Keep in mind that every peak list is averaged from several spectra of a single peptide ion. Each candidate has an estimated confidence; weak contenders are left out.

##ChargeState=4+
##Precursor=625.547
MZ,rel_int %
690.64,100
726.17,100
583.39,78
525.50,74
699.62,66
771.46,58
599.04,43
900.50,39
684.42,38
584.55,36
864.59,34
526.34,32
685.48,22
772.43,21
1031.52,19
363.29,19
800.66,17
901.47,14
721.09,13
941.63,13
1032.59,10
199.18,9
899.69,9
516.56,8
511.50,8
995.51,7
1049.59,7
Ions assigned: y3+ at 363.29, y4+ at 526.34, y5+ at 583.39, y6+ at 684.42, y7+ at 771.46, y8+ at 900.50, y9+ at 1031.52, y13++ at 726.17, b7+ at 864.59, b9+ at 1049.59, b9++ at 525.50, b10++ at 599.04, b12++ at 699.62, b14++ at 800.66, b12-H2O++ at 690.64, b16-H2O++ at 899.69, y9++ or b9-H2O++ at 516.56, y5+ M+1 at 584.55, y6+ M+1 at 685.48, y7+ M+1 at 772.43, y8+ M+1 at 901.47
Top candidate: NRIETLHNAFNSAMESTGYTSR
Match probability: 99%
Chemical formula: C104H163N33O37S
Calculated monoisotopic mass: 2498.1608 Da
Backbone bonds with an ion: 11 of 21
Residues the ladder does not order: N1-H7, N8-A9, N11-S12, T20-R22

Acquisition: The material is from Zea mays. Fragment ions were generated by HCD. The fragment scans are low resolution (about ±0.5 m/z).